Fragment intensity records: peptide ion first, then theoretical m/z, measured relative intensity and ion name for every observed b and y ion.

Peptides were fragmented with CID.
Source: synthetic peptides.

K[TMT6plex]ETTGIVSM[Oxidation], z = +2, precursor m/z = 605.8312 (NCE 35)
253.085 45 "y2"
352.154 24 "y3"
430.258 11 "b6²⁺"
465.238 5 "y4"
479.792 16 "b7²⁺"
487.308 8 "b2"
522.259 32 "y5"
523.308 47 "b8²⁺"
588.355 16 "b3"
623.307 5 "y6"
689.403 5 "b4"
724.355 3 "y7"
746.425 5 "b5"
859.509 53 "b6"
958.577 100 "b7"
1045.609 21 "b8"

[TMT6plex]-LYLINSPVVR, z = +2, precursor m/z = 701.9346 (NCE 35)
274.187 1 "y2"
343.254 67 "b1"
470.309 18 "y4"
506.318 58 "b2"
530.811 1 "y9²⁺"
557.341 18 "y5"
619.402 67 "b3"
671.383 42 "y6"
732.486 44 "b4"
784.468 50 "y7"
846.529 27 "b5"
897.552 59 "y8"
933.561 36 "b6"
1030.613 1 "b7"
1060.615 100 "y9"
1129.682 25 "b8"
1228.750 26 "b9"

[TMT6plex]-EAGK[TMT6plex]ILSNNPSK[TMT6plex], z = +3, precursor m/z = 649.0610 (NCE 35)
232.158 7 "y2²⁺"
359.213 11 "b1"
376.276 28 "y1"
422.768 13 "b4²⁺"
430.250 6 "b2"
463.308 11 "y2"
479.310 28 "b5²⁺"
487.271 6 "b3"
494.785 4 "y7²⁺"
535.852 59 "b6²⁺"
560.361 85 "y3"
579.368 35 "b7²⁺"
636.390 57 "b8²⁺"
674.403 13 "y4"
693.411 100 "b9²⁺"
729.956 2 "y9²⁺"
741.938 4 "b10²⁺"
758.467 19 "y10²⁺"
785.454 13 "b11²⁺"
788.446 17 "y5"
793.985 39 "y11²⁺"
844.529 4 "b4"
875.478 20 "y6"
957.613 4 "b5"
988.562 7 "y7"
1070.697 4 "b6"
1101.646 4 "y8"
1385.815 2 "b9"

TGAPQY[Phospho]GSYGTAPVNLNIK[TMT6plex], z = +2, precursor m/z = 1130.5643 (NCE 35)
376.276 23 "y1"
455.225 2 "b5"
489.360 3 "y2"
599.871 4 "y9²⁺"
603.403 7 "y3"
698.255 7 "b6"
709.914 3 "y11²⁺"
716.487 9 "y4"
753.430 1 "y12²⁺"
755.276 4 "b7"
781.941 4 "y13²⁺"
830.530 25 "y5"
842.308 7 "b8"
903.455 4 "y14²⁺"
929.598 8 "y6"
967.485 8 "y15²⁺"
1005.371 18 "b9"
1016.011 60 "y16²⁺"
1026.651 100 "y7"
1051.530 32 "y17²⁺"
1062.393 10 "b10"
1080.040 19 "y18²⁺"
1163.441 4 "b11"
1198.736 27 "y9"
1234.478 18 "b12"
1255.757 33 "y10"
1331.530 2 "b13"
1418.820 11 "y11"
1430.599 7 "b14"
1505.853 8 "y12"
1544.642 5 "b15"
1562.874 10 "y13"
1657.726 6 "b16"
1771.769 6 "b17"
1805.904 5 "y14"
1884.853 11 "b18"

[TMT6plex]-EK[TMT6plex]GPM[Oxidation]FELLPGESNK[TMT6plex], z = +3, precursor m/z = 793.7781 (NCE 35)
359.213 1 "b1"
376.276 3 "y1"
430.737 16 "y6²⁺"
487.279 3 "y7²⁺"
490.319 3 "y2"
509.294 3 "b5²⁺"
577.351 8 "y3"
582.828 3 "b6²⁺"
608.343 2 "y9²⁺"
647.349 23 "b7²⁺"
681.877 1 "y10²⁺"
703.891 62 "b8²⁺"
706.393 5 "y4"
716.471 3 "b2"
755.395 2 "y11²⁺"
760.433 100 "b9²⁺"
763.415 10 "y5"
773.492 49 "b3"
808.960 1 "b10²⁺"
860.468 89 "y6"
870.545 2 "b4"
901.992 5 "b12²⁺"
945.508 2 "b13²⁺"
973.552 7 "y7"
1002.529 1 "b14²⁺"
1011.061 4 "y14²⁺"
1086.636 3 "y8"
1406.775 1 "b8"
1519.859 4 "b9"

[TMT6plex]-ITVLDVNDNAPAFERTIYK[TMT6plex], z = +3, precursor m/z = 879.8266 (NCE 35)
343.254 13 "b1"
376.276 8 "y1"
377.239 1 "y4²⁺"
444.302 13 "b2"
455.290 13 "y5²⁺"
519.811 2 "y6²⁺"
539.339 12 "y2"
543.370 16 "b3"
593.345 1 "y7²⁺"
628.864 1 "y8²⁺"
652.423 5 "y3"
656.454 16 "b4"
677.390 15 "y9²⁺"
712.909 8 "y10²⁺"
753.471 11 "y4"
769.930 92 "y11²⁺"
771.481 71 "b5"
827.444 5 "y12²⁺"
884.465 7 "y13²⁺"
909.572 3 "y5"
933.999 100 "y14²⁺"
943.004 3 "b15²⁺"
984.593 6 "b7"
991.513 29 "y15²⁺"
993.528 3 "b16²⁺"
1038.615 2 "y6"
1048.055 38 "y16²⁺"
1050.070 4 "b17²⁺"
1097.589 18 "y17²⁺"
1099.620 42 "b8"
1131.602 9 "b18²⁺"
1148.113 63 "y18²⁺"
1185.683 2 "y7"
1213.663 6 "b9"
1256.720 3 "y8"
1284.700 12 "b10"
1353.773 10 "y9"
1381.752 2 "b11"
1424.810 1 "y10"
1452.790 1 "b12"
1538.853 3 "y11"
1728.901 2 "b14"
1767.923 1 "y13"

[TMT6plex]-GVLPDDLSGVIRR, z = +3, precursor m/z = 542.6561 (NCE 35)
175.119 5 "y1"
272.190 1 "y4²⁺"
287.192 2 "b1"
300.701 2 "y5²⁺"
331.220 2 "y2"
344.217 10 "y6²⁺"
386.260 8 "b2"
400.759 100 "y7²⁺"
444.304 9 "y3"
458.272 67 "y8²⁺"
499.344 49 "b3"
515.786 22 "y9²⁺"
564.312 4 "y10²⁺"
600.394 4 "y5"
620.854 3 "y11²⁺"
670.388 17 "y12²⁺"
687.426 5 "y6"
711.424 34 "b5"
726.425 26 "b12²⁺"
800.510 2 "y7"
826.451 47 "b6"
939.535 2 "b7"
1083.588 2 "b9"

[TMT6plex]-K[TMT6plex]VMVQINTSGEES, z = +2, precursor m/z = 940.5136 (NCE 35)
508.189 2 "y5"
579.378 24 "b6²⁺"
587.428 16 "b1"
609.236 3 "y6"
636.399 27 "b7²⁺"
686.497 34 "b2"
723.279 6 "y7"
730.439 25 "b9²⁺"
758.950 19 "b10²⁺"
817.537 20 "b3"
823.471 100 "b11²⁺"
836.363 4 "y8"
887.992 98 "b12²⁺"
916.605 35 "b4"
964.422 2 "y9"
1044.664 35 "b5"
1063.490 1 "y10"
1157.748 37 "b6"
1271.791 20 "b7"
1293.599 1 "y12"
1372.839 7 "b8"
1459.871 2 "b9"
1516.892 2 "b10"
1645.935 2 "b11"

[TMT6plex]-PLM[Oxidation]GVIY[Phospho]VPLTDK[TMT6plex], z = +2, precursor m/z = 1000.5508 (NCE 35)
376.276 100 "y1"
440.307 25 "b2"
491.303 18 "y2"
587.342 17 "b3"
592.350 48 "y3"
644.364 8 "b4"
705.434 4 "y4"
743.432 32 "b5"
802.487 100 "y5"
837.443 1 "y12²⁺"
856.516 23 "b6"
901.556 23 "y6"
1099.546 16 "b7"
1144.585 21 "y7"
1198.615 58 "b8"
1257.669 38 "y8"
1356.738 8 "y9"
1408.751 22 "b10"
1413.759 20 "y10"
1509.799 2 "b11"
1560.795 21 "y11"
1624.826 34 "b12"
1673.879 2 "y12"

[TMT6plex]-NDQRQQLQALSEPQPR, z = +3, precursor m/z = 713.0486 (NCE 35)
272.172 2 "y2"
344.213 4 "b1"
372.204 2 "b4²⁺"
459.240 45 "b2"
497.283 46 "y4"
500.262 3 "b6²⁺"
556.804 2 "b7²⁺"
587.299 2 "b3"
620.833 8 "b8²⁺"
626.326 3 "y5"
656.352 8 "b9²⁺"
712.894 1 "b10²⁺"
743.400 1 "b4"
756.410 11 "b11²⁺"
820.931 53 "b12²⁺"
826.442 6 "y7"
839.953 100 "y14²⁺"
869.458 2 "b13²⁺"
897.479 10 "y8"
933.487 11 "b14²⁺"
982.013 2 "b15²⁺"
1025.537 4 "y9"
1138.621 2 "y10"
1394.739 1 "y12"

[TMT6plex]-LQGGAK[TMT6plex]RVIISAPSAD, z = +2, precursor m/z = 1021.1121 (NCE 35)
343.254 6 "b1"
389.167 10 "y4"
460.204 2 "y5"
471.313 7 "b2"
528.334 3 "b3"
547.236 1 "y6"
585.356 13 "b4"
634.914 16 "b8²⁺"
656.393 3 "b5"
660.320 2 "y7"
691.456 37 "b9²⁺"
693.419 1 "y11²⁺"
728.938 1 "y12²⁺"
747.998 65 "b10²⁺"
757.449 2 "y13²⁺"
773.404 1 "y8"
785.959 4 "y14²⁺"
791.514 49 "b11²⁺"
827.032 100 "b12²⁺"
849.989 5 "y15²⁺"
875.559 5 "b13²⁺"
919.075 40 "b14²⁺"
954.593 66 "b15²⁺"
1028.573 3 "y10"
1169.752 3 "b7"
1268.820 3 "b8"
1381.904 9 "b9"
1385.831 3 "y11"
1456.869 3 "y12"
1494.988 9 "b10"
1513.890 3 "y13"
1570.911 10 "y14"
1582.021 4 "b11"
1653.058 14 "b12"
1698.970 5 "y15"

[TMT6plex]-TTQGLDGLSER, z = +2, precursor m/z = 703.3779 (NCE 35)
304.162 1 "y2"
331.218 5 "b1"
391.194 1 "y3"
432.266 3 "b2"
560.324 8 "b3"
561.299 100 "y5"
617.346 7 "b4"
676.326 5 "y6"
730.430 7 "b5"
789.410 2 "y7"
845.457 94 "b6"
846.432 33 "y8"
902.478 8 "b7"
974.490 3 "y9"
1015.562 10 "b8"
1075.538 10 "y10"
1102.594 4 "b9"
1231.637 10 "b10"